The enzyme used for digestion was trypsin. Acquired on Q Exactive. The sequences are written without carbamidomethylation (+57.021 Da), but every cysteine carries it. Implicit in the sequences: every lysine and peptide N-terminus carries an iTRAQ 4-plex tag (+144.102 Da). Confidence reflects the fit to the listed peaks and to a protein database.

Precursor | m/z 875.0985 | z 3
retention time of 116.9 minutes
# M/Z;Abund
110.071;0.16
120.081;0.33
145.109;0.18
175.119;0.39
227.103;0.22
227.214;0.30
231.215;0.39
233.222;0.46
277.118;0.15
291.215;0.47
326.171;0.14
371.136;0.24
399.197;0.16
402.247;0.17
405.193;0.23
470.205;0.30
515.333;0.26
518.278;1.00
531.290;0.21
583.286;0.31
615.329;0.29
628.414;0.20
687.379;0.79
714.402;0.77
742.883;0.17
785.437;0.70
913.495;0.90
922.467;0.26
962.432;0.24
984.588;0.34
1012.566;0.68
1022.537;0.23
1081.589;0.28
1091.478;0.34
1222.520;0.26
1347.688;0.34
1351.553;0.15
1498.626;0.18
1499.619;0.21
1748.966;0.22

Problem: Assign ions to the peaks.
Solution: 518.278: b3, 913.495: b7, 687.379: y6, 714.402: b5, 785.437: b6, 1012.566: b8, 175.119: y1, 1091.478: y9, 120.081: F immonium, 615.329: b4, 1222.520: y10, 962.432: y8, 405.193: b2, 1499.619: y12 iso1, 531.290: y4, 145.109: whole tag, 1498.626: y12, 1351.553: y11, 277.118: int(FE)

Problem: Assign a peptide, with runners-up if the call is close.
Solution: MELPVAQVLFEMECN(+0.98)GVQIDR
Assignment confidence: very high